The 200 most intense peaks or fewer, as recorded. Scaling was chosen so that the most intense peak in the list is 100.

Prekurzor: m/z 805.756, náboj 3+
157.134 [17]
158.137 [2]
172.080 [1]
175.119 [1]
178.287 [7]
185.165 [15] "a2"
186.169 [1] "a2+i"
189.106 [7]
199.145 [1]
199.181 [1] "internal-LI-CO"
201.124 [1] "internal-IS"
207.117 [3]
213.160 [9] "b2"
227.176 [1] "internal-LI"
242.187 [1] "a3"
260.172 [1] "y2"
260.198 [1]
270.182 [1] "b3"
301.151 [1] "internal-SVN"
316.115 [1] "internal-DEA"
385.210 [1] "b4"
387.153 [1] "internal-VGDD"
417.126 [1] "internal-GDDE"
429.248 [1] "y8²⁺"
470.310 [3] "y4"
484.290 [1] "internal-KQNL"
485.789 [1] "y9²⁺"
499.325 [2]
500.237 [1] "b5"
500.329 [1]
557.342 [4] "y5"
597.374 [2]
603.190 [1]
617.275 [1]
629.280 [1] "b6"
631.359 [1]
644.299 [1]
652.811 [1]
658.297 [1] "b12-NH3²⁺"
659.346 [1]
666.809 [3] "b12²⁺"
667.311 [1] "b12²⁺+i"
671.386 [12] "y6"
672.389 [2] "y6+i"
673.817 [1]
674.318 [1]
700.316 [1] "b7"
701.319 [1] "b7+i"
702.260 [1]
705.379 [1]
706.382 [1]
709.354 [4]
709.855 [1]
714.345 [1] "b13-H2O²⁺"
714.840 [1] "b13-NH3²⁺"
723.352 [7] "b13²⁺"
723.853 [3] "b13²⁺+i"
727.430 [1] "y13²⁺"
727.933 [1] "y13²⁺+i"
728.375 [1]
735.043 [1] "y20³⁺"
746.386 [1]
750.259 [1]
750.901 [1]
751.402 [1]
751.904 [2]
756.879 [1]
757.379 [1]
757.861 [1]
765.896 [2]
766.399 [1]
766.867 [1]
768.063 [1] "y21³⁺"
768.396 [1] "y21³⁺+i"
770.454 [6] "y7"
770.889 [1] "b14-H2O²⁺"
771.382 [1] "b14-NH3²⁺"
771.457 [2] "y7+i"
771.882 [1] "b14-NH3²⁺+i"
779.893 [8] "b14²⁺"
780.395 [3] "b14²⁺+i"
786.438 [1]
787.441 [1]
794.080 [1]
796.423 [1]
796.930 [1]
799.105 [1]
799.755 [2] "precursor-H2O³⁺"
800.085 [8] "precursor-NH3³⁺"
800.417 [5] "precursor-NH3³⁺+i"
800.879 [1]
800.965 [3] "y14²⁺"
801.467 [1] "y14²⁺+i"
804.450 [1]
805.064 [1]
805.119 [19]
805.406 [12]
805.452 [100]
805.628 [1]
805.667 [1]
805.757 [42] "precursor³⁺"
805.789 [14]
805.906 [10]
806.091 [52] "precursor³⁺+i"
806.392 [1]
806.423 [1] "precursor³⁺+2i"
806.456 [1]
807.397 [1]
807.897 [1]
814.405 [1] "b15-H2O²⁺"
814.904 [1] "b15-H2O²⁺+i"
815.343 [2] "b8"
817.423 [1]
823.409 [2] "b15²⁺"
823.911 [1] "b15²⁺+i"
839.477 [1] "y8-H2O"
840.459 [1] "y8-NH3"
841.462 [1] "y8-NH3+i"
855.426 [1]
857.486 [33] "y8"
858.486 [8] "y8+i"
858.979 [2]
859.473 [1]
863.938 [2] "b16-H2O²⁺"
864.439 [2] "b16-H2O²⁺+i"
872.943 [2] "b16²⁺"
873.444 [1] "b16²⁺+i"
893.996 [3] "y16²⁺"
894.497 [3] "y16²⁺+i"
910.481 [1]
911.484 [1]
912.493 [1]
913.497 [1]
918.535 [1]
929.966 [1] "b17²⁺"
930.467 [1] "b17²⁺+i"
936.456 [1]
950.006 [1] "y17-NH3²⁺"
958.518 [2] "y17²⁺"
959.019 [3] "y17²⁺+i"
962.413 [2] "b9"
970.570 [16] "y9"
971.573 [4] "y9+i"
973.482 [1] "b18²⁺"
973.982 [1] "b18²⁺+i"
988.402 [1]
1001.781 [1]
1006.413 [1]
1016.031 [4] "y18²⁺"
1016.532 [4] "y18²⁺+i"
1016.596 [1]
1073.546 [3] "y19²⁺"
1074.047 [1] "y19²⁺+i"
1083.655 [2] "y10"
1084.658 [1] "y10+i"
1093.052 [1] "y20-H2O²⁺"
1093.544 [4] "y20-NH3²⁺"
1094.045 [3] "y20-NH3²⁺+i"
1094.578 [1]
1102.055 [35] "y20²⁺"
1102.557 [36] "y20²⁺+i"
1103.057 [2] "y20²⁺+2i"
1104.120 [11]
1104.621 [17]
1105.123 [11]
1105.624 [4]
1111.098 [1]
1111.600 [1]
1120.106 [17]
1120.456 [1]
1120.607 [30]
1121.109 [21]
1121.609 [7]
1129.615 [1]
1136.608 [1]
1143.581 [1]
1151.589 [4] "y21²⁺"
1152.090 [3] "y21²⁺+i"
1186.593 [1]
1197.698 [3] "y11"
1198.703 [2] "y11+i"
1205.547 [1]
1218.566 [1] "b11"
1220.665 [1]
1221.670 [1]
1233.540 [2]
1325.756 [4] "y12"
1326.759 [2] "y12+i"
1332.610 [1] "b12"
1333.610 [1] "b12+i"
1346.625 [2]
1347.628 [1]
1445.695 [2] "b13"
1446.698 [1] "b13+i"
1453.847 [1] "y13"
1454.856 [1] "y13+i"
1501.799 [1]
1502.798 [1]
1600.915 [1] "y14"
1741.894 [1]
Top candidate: IVGDDEADFKQNLISVNSPIAR[Methyl], probability 85%
Formula: C105H171N29O36
Cleavages seen: 19 of 21
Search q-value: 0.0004
Taxon: Escherichia coli
Observed mass: 2414.246 Da
Order not shown by the fragments: P19-I20, A21-R22

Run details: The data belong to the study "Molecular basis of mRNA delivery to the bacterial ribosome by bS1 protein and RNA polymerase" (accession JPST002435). The biological material was derived from Escherichia coli. Experimental condition: fraction: peptide SEC fraction 7. enzyme=trypsin. Measured on Orbitrap Fusion Lumos (HCD).